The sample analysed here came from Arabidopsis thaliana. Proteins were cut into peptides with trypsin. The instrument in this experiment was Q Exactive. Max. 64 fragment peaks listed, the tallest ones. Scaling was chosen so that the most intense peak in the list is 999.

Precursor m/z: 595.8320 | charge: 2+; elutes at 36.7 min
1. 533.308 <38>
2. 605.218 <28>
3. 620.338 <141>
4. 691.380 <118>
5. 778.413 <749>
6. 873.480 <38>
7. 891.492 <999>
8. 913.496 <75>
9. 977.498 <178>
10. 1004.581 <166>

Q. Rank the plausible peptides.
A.
1. WLISASSALSR (confidence 99%)

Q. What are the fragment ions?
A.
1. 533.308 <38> y5
2. 605.218 <28> none
3. 620.338 <141> y6
4. 691.380 <118> y7
5. 778.413 <749> y8
6. 873.480 <38> y9-18
7. 891.492 <999> y9
8. 913.496 <75> none
9. 977.498 <178> none
10. 1004.581 <166> y10

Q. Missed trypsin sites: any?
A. None present.

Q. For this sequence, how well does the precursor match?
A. The deviation from the calculated m/z of 595.8300 is +3.3 ppm.

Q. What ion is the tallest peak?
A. You are looking at y9 at m/z 891.492, which corresponds to the last 9 residues (ISASSALSR), charge 1+.

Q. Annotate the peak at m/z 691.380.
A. mz=691.380; ion=y7; description=the last 7 residues (ASSALSR), charge 1+